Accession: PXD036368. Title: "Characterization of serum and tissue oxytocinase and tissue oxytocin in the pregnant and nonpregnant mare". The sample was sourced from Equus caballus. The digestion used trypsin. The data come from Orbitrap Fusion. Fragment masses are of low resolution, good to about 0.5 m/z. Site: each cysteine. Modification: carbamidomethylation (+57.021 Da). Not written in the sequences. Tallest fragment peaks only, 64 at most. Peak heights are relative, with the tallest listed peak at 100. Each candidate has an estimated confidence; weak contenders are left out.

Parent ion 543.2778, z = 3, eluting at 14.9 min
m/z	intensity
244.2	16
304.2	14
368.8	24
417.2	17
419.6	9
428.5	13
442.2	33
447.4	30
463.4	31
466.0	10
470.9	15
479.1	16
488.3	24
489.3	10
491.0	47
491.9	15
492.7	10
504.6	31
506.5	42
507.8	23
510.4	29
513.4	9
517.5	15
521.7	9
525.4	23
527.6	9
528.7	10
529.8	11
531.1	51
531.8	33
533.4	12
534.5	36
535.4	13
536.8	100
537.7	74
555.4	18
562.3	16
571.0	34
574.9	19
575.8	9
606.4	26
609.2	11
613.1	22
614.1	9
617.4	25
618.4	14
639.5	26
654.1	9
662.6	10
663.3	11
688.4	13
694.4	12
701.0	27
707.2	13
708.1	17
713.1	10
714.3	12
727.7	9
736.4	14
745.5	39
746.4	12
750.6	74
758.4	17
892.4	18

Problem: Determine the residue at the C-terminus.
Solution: Arginine, written R.

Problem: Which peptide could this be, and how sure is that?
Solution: KVGGHAGEFGAEALER
Confidence: almost certain, 99%

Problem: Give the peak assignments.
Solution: 304.2 y2, 368.8 b8^2+, 417.2 y3, 442.2 b9^2+, 470.9 b10^2+, 488.3 y4, 489.3 y4 isotope, 506.5 b11^2+, 571.0 b12^2+, 606.4 b13^2+, 617.4 y5, 688.4 y6, 701.0 y14^2+, 727.7 b15^2+, 736.4 b8, 745.5 y7, 746.4 y7 isotope, 750.6 y15^2+, 892.4 y8